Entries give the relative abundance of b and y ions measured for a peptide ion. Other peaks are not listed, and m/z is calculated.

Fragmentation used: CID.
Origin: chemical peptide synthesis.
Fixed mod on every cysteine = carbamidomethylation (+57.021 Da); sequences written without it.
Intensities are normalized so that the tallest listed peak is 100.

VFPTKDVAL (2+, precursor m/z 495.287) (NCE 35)
247.144 28 b2
372.219 100 y7^2+
429.740 7 b8^2+
445.245 2 b4
743.430 75 y7
787.435 1 b7
858.472 3 b8

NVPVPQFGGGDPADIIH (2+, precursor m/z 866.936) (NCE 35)
382.245 1 y3
410.240 2 b4
662.320 43 y13^2+
665.362 7 y6
760.381 100 y15^2+
782.420 1 b7
809.915 2 y16^2+
951.453 4 y10
1068.511 3 b11
1098.521 3 y11
1323.633 20 y13
1519.754 4 y15

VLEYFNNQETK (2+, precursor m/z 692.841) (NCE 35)
213.160 16 b2
248.160 9 y2
342.202 25 b3
377.203 10 y3
505.266 30 b4
522.243 6 y8^2+
586.765 38 y9^2+
619.305 29 y5
643.307 24 y10^2+
652.334 21 b5
733.348 71 y6
766.377 8 b6
880.416 96 y7
1008.479 8 b8
1043.479 100 y8
1137.521 12 b9
1172.522 81 y9
1238.569 8 b10
1285.606 2 y10

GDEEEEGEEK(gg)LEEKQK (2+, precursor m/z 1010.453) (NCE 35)
302.098 2 b3
403.266 29 y3
431.141 7 b4
532.309 57 y4
560.183 6 b5
573.312 2 y8^2+
623.739 1 b10^2+
637.833 2 y9^2+
661.352 42 y5
666.344 35 y10^2+
680.281 1 b11^2+
689.226 15 b6
730.865 35 y11^2+
744.802 1 b12^2+
746.247 7 b7
774.436 68 y6
795.386 55 y12^2+
809.324 4 b13^2+
859.908 43 y13^2+
873.371 6 b14^2+
875.290 15 b8
924.429 93 y14^2+
937.400 59 b15^2+
981.942 22 y15^2+
1016.573 16 y7
1145.616 59 y8
1246.471 25 b10
1274.659 19 y9
1331.680 100 y10
1359.555 34 b11
1460.723 28 y11
1488.597 36 b12
1589.765 8 y12
1617.640 33 b13
1718.808 1 y13
1745.735 19 b14
1873.793 2 b15

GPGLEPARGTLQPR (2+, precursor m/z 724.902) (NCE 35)
212.103 2 b3
272.172 11 y2
325.187 4 b4
400.230 3 y3
414.246 1 y7^2+
454.230 5 b5
468.749 2 b10^2+
498.291 100 y9^2+
513.314 5 y4
551.282 2 b6
562.812 3 y10^2+
589.320 2 b12^2+
614.362 5 y5
619.354 7 y11^2+
622.320 2 b7
637.846 2 b13^2+
647.865 36 y12^2+
671.383 28 y6
696.391 11 y13^2+
778.421 12 b8
835.442 2 b9
936.490 7 b10
995.574 6 y9
1049.574 9 b11
1177.632 37 b12
1274.685 7 b13

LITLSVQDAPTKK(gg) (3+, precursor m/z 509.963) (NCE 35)
227.175 9 b2
261.156 1 y1
294.179 12 y4^2+
328.223 2 b3
329.698 3 y5^2+
441.307 2 b4
451.241 2 y7^2+
500.775 4 y8^2+
544.291 8 y9^2+
587.351 24 y4
600.833 5 y10^2+
627.408 1 b6
651.357 100 y11^2+
658.388 2 y5
707.899 5 y12^2+
773.415 3 y6
870.493 4 b8

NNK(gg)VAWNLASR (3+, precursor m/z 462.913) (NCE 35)
167.098 2 y3^2+
175.119 8 y1
223.640 3 y4^2+
229.093 12 b2
236.119 1 b3^2+
262.151 21 y2
280.661 7 y5^2+
285.653 5 b4^2+
321.172 8 b5^2+
333.188 100 y3
373.701 38 y6^2+
409.219 28 y7^2+
414.212 28 b6^2+
446.272 65 y4
471.231 21 b3
527.775 56 b8^2+
560.315 47 y5
563.294 9 b9^2+
570.299 16 b4
579.823 73 y9^2+
606.810 8 b10^2+
636.844 28 y10^2+
641.337 23 b5
746.394 12 y6
817.432 4 y7
827.416 7 b6
941.459 2 b7

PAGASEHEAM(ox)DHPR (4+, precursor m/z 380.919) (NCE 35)
169.097 8 b2
175.119 3 y1
205.119 7 y3^2+
272.172 28 y2
297.156 3 b4
325.648 13 b7^2+
336.150 3 y5^2+
336.815 23 y8^3+
371.669 12 y6^2+
390.170 4 b8^2+
409.231 17 y3
417.168 11 b12^3+
425.688 4 b9^2+
432.519 9 y11^3+
436.190 11 y7^2+
451.526 100 y12^3+
475.205 91 y13^3+
504.719 12 y8^2+
513.230 4 b6
524.258 5 y4
556.719 5 b11^2+
569.241 3 y9^2+
612.757 15 y10^2+
648.275 7 y11^2+
676.786 4 y12^2+

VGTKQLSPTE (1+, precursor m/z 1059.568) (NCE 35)
346.161 2 y3
433.193 1 y4
514.298 11 b5
627.382 26 b6
674.336 4 y6
714.414 100 b7
802.430 6 y7
811.467 6 b8
903.478 5 y8
912.515 18 b9
960.500 2 y9

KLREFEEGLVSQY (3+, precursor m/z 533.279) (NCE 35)
182.081 16 y1
310.140 2 y2
397.172 5 y3
466.745 13 b7^2+
551.798 6 b9^2+
601.332 72 b10^2+
644.848 15 b11^2+
678.825 4 y11^2+
708.878 100 b12^2+
735.367 1 y12^2+

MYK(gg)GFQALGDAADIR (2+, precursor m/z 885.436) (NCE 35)
288.203 42 y2
359.180 1 y7^2+
403.230 13 y3
415.722 1 y8^2+
474.267 11 y4
527.263 2 b8^2+
537.249 53 b3
545.304 44 y5
555.774 1 b9^2+
588.804 2 y11^2+
594.270 7 b4
613.287 1 b10^2+
617.315 3 y12^2+
648.806 1 b11^2+
660.331 16 y6
684.324 2 b12^2+
717.353 97 y7
738.384 64 y13^2+
741.339 27 b5
798.380 2 b14^2+
819.915 19 y14^2+
830.437 57 y8
869.397 26 b6
901.474 55 y9
940.435 26 b7
1029.532 35 y10
1053.519 64 b8
1110.540 11 b9
1176.601 19 y11
1225.567 23 b10
1233.622 100 y12
1296.604 10 b11
1367.641 15 b12
1475.760 4 y13
1482.668 39 b13
1595.752 12 b14

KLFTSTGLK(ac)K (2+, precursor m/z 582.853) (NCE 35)
242.186 7 b2
317.218 10 y2
389.255 6 b3
430.302 2 y3
462.263 2 y8^2+
487.324 11 y4
490.302 5 b4
509.800 3 b9^2+
577.334 1 b5
588.372 5 y5
675.404 25 y6
678.382 3 b6
735.404 1 b7
776.451 42 y7
848.488 11 b8
923.520 100 y8
1018.593 21 b9
1036.604 65 y9

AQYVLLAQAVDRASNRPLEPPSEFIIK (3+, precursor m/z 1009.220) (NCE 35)
363.166 4 b3
462.235 2 b4
520.349 7 y4
530.290 2 y9^2+
575.319 2 b5
664.870 2 b12^2+
688.403 4 b6
700.388 2 b13^2+
713.409 1 y12^2+
736.424 2 y6
743.904 2 b14^2+
759.440 5 b7
770.430 1 y13^2+
813.946 2 y14^2+
833.477 2 y7
849.465 2 y15^2+
878.976 17 b16^2+
887.499 5 b8
927.515 80 y16^2+
930.529 27 y8
958.536 9 b9
984.045 7 b18^2+
985.029 5 y17^2+
1034.563 5 y18^2+
1048.566 100 b19^2+
1057.604 7 b10
1059.572 3 y9
1070.081 2 y19^2+
1097.092 5 b20^2+
1134.111 4 y20^2+
1145.619 4 b21^2+
1169.629 10 y21^2+
1172.656 7 y10
1189.135 3 b22^2+
1226.171 11 y22^2+
1253.656 72 b23^2+
1269.709 7 y11
1282.713 16 y23^2+
1327.190 64 b24^2+
1328.732 38 b12
1332.248 8 y24^2+
1383.732 84 b25^2+
1399.769 2 b13
1413.779 10 y25^2+
1425.810 1 y12
1440.274 53 b26^2+

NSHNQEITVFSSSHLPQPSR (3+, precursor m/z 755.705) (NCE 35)
291.125 2 b5^2+
339.141 6 b3
359.204 8 y3
412.188 4 b7^2+
417.733 6 y7^2+
453.184 4 b4
461.249 6 y8^2+
462.712 4 b8^2+
487.262 4 y4
504.765 2 y9^2+
512.246 4 b9^2+
548.281 4 y10^2+
581.243 6 b5
584.315 100 y5
585.781 8 b10^2+
621.815 6 y11^2+
629.297 4 b11^2+
671.349 6 y12^2+
672.813 2 b12^2+
697.399 24 y6
710.285 8 b6
721.873 8 y13^2+
778.415 14 y14^2+
784.858 18 b14^2+
823.369 4 b7
834.458 14 y7
841.400 44 b15^2+
842.936 24 y15^2+
889.926 6 b16^2+
906.966 8 y16^2+
921.490 6 y8
953.956 8 b17^2+
963.987 62 y17^2+
1008.522 4 y9
1023.485 4 b9
1032.516 12 y18^2+
1045.998 6 b19^2+
1095.554 8 y10
1170.554 4 b10
1242.623 6 y11